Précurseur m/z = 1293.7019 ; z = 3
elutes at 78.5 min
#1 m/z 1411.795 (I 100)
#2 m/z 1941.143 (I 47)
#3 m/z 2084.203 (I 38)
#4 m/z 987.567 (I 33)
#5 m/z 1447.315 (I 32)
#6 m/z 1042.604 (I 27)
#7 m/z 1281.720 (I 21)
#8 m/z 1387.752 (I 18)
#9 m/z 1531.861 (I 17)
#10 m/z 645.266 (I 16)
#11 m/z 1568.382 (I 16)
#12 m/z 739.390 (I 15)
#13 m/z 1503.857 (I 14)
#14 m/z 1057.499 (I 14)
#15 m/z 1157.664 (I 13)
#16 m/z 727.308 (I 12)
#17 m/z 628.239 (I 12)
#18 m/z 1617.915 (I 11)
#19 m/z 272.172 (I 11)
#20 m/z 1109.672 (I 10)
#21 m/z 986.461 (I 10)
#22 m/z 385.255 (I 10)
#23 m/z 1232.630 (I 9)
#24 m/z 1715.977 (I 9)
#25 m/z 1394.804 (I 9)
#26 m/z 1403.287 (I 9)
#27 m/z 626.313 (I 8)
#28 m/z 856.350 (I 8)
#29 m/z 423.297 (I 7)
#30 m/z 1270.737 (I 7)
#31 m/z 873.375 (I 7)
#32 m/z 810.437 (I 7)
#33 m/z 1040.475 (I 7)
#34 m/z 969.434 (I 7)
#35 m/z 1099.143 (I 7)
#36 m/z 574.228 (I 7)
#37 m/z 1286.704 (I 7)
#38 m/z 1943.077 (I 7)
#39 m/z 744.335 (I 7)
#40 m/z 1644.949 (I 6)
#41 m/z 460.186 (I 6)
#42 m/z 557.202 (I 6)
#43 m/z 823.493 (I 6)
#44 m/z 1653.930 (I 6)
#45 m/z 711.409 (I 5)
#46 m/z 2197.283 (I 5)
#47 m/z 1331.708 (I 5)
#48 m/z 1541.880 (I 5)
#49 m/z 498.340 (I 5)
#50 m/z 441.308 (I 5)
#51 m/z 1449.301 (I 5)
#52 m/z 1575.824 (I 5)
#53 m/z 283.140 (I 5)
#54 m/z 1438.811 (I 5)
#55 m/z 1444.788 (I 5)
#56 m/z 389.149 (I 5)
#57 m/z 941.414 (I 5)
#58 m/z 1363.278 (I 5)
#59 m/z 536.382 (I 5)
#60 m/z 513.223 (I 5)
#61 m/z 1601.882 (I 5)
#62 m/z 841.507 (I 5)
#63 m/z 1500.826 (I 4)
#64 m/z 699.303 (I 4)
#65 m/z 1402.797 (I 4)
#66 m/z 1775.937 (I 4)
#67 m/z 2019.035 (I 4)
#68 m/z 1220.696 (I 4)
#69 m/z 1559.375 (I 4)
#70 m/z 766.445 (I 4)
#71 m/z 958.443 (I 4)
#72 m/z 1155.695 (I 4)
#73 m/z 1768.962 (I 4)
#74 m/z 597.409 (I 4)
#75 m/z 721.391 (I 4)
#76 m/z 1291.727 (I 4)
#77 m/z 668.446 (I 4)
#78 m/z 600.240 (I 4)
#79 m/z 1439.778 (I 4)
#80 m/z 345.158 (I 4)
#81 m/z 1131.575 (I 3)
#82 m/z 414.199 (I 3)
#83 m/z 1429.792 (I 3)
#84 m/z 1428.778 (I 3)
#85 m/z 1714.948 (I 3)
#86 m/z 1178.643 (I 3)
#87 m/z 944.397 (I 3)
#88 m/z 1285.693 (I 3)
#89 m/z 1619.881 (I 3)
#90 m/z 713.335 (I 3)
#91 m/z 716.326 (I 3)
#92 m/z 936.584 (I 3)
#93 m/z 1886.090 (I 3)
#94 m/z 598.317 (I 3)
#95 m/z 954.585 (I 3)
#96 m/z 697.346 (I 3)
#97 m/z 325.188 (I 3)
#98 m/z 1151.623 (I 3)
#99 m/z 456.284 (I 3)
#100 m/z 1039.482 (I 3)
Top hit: AC(+57.02)LDNAVELAPGQTELLPTGLAIHIGDEQLAAVILPR
Est. probability: 0.99
Theoretical neutral mass: 3878.0612 Da | Precursor mass error: +5.8 ppm | Share of listed intensity explained: 63% | Order not fixed by the main ion series: A1-L3, G12-Q13, T14-E15, P18-T19, G20-L21, G26-D27, E28-A31, P36-R37
Fragment ions:
mz,ion
272.172,y2
283.140,int PGQ
345.158,b3
385.255,y3
389.149,int C(+57.02)LD
414.199,int LDNA
423.297,int VILP
460.186,b4
498.340,y4
557.202,b5-17
574.228,b5
597.409,y5
626.313,int PGQTEL
628.239,b6-17
645.266,b6
668.446,y6
727.308,b7-17
744.335,b7
766.445,y14^2+
856.350,b8-17
873.375,b8
969.434,b9-17
986.461,b9
1039.482,b10-18
1040.475,b10-17
1042.604,y20^2+
1057.499,b10
1099.143,y21^2+
1109.672,y10
1155.695,y22^2+
1270.737,y24^2+
1281.720,y12
1363.278,y26^2+
1394.804,y13
1402.797,y27-18^2+
1403.287,y27-17^2+
1411.795,y27^2+
1438.811,y28-17^2+
1447.315,y28^2+
1503.857,y29^2+
1531.861,y14
1559.375,y30-18^2+
1568.382,y30^2+
1617.915,y31^2+
1644.949,y15
1715.977,y16
1886.090,y18
2084.203,y20
2197.283,y21

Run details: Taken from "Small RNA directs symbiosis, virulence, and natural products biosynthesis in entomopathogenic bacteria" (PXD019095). Sampled organism(s): Photorhabdus laumondii. The proteins underwent trypsin digestion. Data were collected on Q Exactive.